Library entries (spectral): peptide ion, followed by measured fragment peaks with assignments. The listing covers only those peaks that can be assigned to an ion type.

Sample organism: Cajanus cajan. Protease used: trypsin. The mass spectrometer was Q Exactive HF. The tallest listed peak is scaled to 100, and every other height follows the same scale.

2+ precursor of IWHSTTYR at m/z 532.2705
136.076 10 Imm-Y
158.092 7 y1-NH3
159.092 25 Imm-W
175.119 23 y1
207.088 2 HS-H2O internal
225.099 12 HS internal
272.175 12 a2
300.172 3 b2
321.156 7 y2-NH3
324.145 11 WH internal
338.181 3 y2
373.682 21 y6-H2O²⁺
382.688 32 y6²⁺
422.203 3 y3-NH3
437.229 7 b3
439.228 3 y3
467.214 23 y7-NH3²⁺
475.725 2 y7²⁺
540.278 23 y4
609.299 4 y5-H2O
627.310 100 y5
746.357 3 y6-H2O
764.370 76 y6
950.448 3 y7
ID confidence: very strong

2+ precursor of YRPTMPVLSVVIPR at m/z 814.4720
136.076 33 Imm-Y
171.113 6 PT-CO internal
175.119 26 y1
181.097 5 PT-H2O internal
197.128 4 PV internal
199.108 15 PT internal
201.124 6 LS internal
255.145 18 y2-NH3
272.172 14 y2
303.145 93 b2-NH3
320.172 47 b2
514.273 15 b9-H2O²⁺
563.808 5 b10-H2O²⁺
649.309 7 b5
670.428 4 y6
724.426 7 y13-NH3²⁺
805.465 5 precursor-H2O²⁺
805.962 6 precursor-NH3²⁺
845.437 5 b7
979.633 57 y9
1027.532 14 b9-H2O
1045.553 7 b9
1110.671 5 y10
1144.618 5 b10
1243.686 16 b11
1308.772 100 y12
1328.776 17 a12
1356.771 19 b12
ID confidence: very strong

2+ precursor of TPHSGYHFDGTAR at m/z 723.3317
175.119 25 y1
225.098 35 HS internal
235.120 20 PH internal
282.119 9 HSG internal
318.156 28 b3-H2O
336.167 6 b3
402.193 7 y7²⁺
404.225 100 y4
445.183 10 HSGY internal
555.751 17 y10²⁺
615.276 51 y11-H2O²⁺
624.281 77 y11²⁺
666.322 27 y6
714.328 8 precursor-H2O²⁺
803.380 34 y7
966.443 23 y8
1023.464 77 y9
1092.484 9 y10-H2O
1110.493 94 y10
1247.558 25 y11
ID confidence: very strong

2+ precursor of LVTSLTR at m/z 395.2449
157.108 1 y1-H2O
158.092 11 y1-NH3
161.092 1 TS-CO internal
173.128 1 VT-CO internal
175.119 23 y1
185.165 45 a2
187.144 5 LT-CO internal
189.087 2 TS internal
197.128 1 LT-H2O internal
201.123 2 VT internal
213.160 8 b2
215.139 5 LT internal
259.140 10 y2-NH3
276.167 4 y2
284.160 3 TSL-H2O internal
302.171 1 TSL internal
329.697 2 y6-H2O²⁺
372.224 4 y3-NH3
389.251 8 y3
476.283 16 y4
559.321 6 y5-H2O
560.305 3 y5-NH3
577.330 100 y5
658.388 6 y6-H2O
676.399 14 y6
ID confidence: very strong